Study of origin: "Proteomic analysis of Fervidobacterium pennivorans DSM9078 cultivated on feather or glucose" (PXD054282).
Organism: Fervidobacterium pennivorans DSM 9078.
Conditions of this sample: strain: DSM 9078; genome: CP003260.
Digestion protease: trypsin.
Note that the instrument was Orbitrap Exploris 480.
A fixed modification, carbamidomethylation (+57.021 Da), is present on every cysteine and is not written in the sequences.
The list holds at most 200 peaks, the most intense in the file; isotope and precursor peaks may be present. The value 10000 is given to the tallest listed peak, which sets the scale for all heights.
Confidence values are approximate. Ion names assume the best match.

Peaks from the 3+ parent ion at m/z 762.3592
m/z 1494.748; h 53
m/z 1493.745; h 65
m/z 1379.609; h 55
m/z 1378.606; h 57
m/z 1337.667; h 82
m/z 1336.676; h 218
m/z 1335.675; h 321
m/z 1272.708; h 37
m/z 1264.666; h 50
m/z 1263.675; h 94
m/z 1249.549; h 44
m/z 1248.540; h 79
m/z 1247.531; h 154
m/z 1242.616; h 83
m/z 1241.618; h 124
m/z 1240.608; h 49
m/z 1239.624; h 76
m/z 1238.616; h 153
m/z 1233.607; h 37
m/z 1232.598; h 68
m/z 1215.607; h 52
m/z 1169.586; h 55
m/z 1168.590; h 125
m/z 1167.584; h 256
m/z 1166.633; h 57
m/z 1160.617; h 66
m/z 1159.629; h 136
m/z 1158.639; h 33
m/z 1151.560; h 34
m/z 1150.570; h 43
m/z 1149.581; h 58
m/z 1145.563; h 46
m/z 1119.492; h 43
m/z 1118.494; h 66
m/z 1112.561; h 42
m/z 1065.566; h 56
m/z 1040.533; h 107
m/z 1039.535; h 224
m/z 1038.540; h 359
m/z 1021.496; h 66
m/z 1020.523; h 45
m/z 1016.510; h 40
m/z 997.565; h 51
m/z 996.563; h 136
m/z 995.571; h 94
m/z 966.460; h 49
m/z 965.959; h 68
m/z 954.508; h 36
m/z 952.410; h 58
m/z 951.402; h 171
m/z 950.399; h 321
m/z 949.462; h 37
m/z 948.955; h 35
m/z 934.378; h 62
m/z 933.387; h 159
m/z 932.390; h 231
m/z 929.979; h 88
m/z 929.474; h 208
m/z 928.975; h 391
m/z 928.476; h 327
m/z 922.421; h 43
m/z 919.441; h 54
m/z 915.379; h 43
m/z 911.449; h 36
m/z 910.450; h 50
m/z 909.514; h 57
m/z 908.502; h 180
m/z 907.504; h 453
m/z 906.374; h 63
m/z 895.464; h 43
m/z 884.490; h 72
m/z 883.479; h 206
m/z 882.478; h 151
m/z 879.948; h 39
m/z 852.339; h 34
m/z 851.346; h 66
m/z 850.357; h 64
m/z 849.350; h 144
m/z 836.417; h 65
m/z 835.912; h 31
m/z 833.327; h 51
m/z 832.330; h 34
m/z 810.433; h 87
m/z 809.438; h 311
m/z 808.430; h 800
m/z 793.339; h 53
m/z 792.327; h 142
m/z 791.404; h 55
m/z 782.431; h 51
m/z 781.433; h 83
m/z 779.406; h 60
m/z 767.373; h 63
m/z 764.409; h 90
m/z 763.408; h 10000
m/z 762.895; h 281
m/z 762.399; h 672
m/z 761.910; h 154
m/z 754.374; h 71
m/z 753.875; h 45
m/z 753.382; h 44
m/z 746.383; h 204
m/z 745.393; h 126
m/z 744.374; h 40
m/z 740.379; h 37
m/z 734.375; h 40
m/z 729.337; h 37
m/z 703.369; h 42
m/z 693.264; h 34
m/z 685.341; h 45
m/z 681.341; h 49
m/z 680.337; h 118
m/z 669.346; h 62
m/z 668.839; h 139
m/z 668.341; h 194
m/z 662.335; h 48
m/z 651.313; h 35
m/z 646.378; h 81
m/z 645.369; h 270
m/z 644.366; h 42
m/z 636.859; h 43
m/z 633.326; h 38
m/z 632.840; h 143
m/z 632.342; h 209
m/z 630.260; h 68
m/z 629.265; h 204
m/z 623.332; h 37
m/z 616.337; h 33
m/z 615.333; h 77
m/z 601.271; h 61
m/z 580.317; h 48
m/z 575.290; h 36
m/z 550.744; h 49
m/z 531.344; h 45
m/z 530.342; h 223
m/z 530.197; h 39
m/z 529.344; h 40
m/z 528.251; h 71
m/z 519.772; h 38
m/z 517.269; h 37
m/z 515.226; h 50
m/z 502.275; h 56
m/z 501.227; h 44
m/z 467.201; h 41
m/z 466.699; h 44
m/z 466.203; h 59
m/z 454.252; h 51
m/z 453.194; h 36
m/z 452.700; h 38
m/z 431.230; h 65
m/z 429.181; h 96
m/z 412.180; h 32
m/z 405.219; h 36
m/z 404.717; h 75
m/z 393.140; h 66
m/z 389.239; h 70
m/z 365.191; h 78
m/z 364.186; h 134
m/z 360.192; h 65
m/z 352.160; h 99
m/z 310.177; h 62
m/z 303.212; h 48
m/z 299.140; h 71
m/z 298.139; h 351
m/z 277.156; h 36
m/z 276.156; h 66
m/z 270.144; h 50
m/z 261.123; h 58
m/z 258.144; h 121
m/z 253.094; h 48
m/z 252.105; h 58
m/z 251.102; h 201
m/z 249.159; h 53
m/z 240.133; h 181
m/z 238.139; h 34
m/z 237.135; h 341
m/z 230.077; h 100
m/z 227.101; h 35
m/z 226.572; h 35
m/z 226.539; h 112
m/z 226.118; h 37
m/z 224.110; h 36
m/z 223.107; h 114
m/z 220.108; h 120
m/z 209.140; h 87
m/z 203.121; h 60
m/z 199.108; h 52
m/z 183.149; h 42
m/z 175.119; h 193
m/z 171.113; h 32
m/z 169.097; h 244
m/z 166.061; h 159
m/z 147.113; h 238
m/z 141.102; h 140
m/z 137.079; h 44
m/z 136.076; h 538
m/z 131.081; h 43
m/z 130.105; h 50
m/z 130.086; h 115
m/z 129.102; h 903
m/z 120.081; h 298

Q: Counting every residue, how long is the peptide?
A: Residues: 19.

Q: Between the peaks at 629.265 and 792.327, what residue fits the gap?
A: The gap comes to 163.062. The residue that fits is tyrosine (Y), residue mass 163.063.

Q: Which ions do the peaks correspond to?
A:
y1 +K: 147.113
y2 +R: 303.212
y4 +NI: 530.342
y5 +D: 645.369
y6 +Y: 808.430
y6++: 404.717
y7 +V: 907.504
y7++: 454.252
y8 +M: 1038.540
y8++: 519.772
y9 +E: 1167.584
y10 +A: 1238.616
y11 +P: 1335.675
y11++: 668.341
y13 +GT: 1493.745
y15++ +YY: 910.450
y18+++ +HDN: 729.337
b2 +VH: 237.135
b3 +D: 352.160
b4 +N: 466.203
b5 +Y: 629.265
b6 +Y: 792.327
b7 +G: 849.350
b8 +T: 950.399
b10 +PA: 1118.494
b11 +E: 1247.531
y1-H2O: 129.102
y1-NH3: 130.086
y6-NH3: 791.404
y8-H2O: 1020.523
y8-NH3: 1021.496
y9-H2O: 1149.581
y9-NH3: 1150.570
y9-H2O++: 575.290
b7-NH3: 832.330
b8-H2O: 932.390
b8-H2O++: 466.699
b9-H2O++: 515.226
b10-H2O++: 550.744
a2: 209.140
a5: 601.271
int. PA-CO: 141.102
int. PA: 169.097
int. TP-CO: 171.113
int. TP: 199.108
int. DN: 230.077
int. HD: 253.094
int. TPA: 270.144
int. PAE: 298.139
int. DNY: 393.140
int. PAEM: 429.181
int. PAEMV: 528.251
int. HDNY: 530.197
imm(Y): 136.076
y1-H2O isotope: 130.105
imm(Y) isotope: 137.079
b2 isotope: 238.139
int. PAE isotope: 299.140
y6++ isotope: 405.219
b8-H2O++ isotope: 467.201
y4 isotope: 531.344
y5 isotope: 646.378
y11++ isotope: 668.839
y11++ 2nd isotope: 669.346
y6 isotope: 809.438
b7 isotope: 850.357
y7 isotope: 908.502
b8-H2O isotope: 933.387
b8 isotope: 951.402
b8 2nd isotope: 952.410
y8 isotope: 1039.535
y8 2nd isotope: 1040.533
b10 isotope: 1119.492
y9 isotope: 1168.590
y9 2nd isotope: 1169.586
y10 isotope: 1239.624
b11 isotope: 1248.540
b11 2nd isotope: 1249.549
y11 isotope: 1336.676
y13 isotope: 1494.748

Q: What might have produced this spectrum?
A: VHDNYYGTPAEMVYDNIRK, confident, 99%